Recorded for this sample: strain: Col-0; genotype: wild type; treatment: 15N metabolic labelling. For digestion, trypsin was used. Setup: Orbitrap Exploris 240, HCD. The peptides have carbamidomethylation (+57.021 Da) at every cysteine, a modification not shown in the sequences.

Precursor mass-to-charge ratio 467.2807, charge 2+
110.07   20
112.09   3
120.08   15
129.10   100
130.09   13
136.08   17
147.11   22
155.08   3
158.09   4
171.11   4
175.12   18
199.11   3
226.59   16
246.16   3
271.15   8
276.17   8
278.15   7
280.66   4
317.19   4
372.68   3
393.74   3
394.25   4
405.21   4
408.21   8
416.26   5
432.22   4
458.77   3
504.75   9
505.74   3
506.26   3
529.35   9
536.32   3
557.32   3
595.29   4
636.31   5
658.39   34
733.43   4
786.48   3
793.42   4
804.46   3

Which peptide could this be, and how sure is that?
FKEIVAAR - 0.99

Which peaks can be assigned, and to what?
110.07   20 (none)
112.09   3 (imm R-17)
120.08   15 (imm F)
129.10   100 (none)
130.09   13 (none)
136.08   17 (none)
147.11   22 (none)
155.08   3 (none)
158.09   4 (y(1)-17)
171.11   4 (none)
175.12   18 (y(1))
199.11   3 (none)
226.59   16 (none)
246.16   3 (y(2))
271.15   8 (none)
276.17   8 (b(2))
278.15   7 (none)
280.66   4 (none)
317.19   4 (y(3))
372.68   3 (none)
393.74   3 (y(7)^2)
394.25   4 (none)
405.21   4 (b(3))
408.21   8 (none)
416.26   5 (y(4))
432.22   4 (none)
458.77   3 (none)
504.75   9 (none)
505.74   3 (none)
506.26   3 (none)
529.35   9 (y(5))
536.32   3 (none)
557.32   3 (none)
595.29   4 (none)
636.31   5 (none)
658.39   34 (y(6))
733.43   4 (none)
786.48   3 (y(7))
793.42   4 (none)
804.46   3 (none)

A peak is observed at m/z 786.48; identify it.
The identity of the m/z 786.48 peak is y(7): the last 7 residues (KEIVAAR), charge 1+.

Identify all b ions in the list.
b2 and b3.

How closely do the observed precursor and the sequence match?
Since the calculated m/z is 467.2795, the error works out to +2.7 ppm.

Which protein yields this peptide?
Eukaryotic translation initiation factor 3 subunit C (TIF3C1, O49160), residues 246 to 253 (other genes whose proteins hold it: 3).